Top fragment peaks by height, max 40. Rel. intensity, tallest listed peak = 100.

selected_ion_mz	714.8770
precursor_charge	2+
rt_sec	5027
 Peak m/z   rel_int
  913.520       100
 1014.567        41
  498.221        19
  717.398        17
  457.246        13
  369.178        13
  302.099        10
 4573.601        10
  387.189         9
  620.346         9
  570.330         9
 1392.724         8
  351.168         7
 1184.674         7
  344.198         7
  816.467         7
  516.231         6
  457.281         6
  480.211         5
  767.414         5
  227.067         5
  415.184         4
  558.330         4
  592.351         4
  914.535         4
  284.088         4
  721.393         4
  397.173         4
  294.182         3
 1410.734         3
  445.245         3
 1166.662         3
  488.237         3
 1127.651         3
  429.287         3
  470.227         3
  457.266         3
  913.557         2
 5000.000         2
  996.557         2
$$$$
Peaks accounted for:
227.07: b(2)-18
284.09: b(3)-18
294.18: y(2)
302.10: b(3)
344.20: internal-PVF
387.19: a(4)
397.17: b(4)-18
415.18: b(4)
445.25: internal-TPVF
457.25: y(3)
457.27: y(7)^2+
457.28: internal-PVFI
488.24: a(5)
498.22: b(5)-18
516.23: b(5)
570.33: y(4)
620.35: internal-PVFIY
717.40: y(5)
767.41: internal-PVFIYF
816.47: y(6)
913.52: y(7)
996.56: y(8)-18
1014.57: y(8)
1127.65: y(9)
1166.66: y(10)-18
1184.67: y(10)
Assignment: EDGLTPVFIYFK (prob. 99%)
Mods: none
Chemical formula: C70H101N13O19
Monoisotopic mass: 1427.7337 Da
Matched intensity: 81%
Bond coverage: 9 of 11
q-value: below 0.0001
From protein: Translationally-controlled tumor protein homolog (EDS130_LOCUS19169, A0A813Q7N0)
Position in protein: 155-166

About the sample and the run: Sample from Adineta vaga. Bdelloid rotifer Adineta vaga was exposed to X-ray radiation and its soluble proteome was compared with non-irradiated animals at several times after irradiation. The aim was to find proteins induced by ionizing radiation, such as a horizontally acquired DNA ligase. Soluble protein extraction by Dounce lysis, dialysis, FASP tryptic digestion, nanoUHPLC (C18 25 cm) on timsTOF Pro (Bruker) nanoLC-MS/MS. Conditions of this sample: material: whole animal soluble protein extract. Proteins were subjected to digestion with trypsin. The experiment used timsTOF Pro as its mass spectrometer.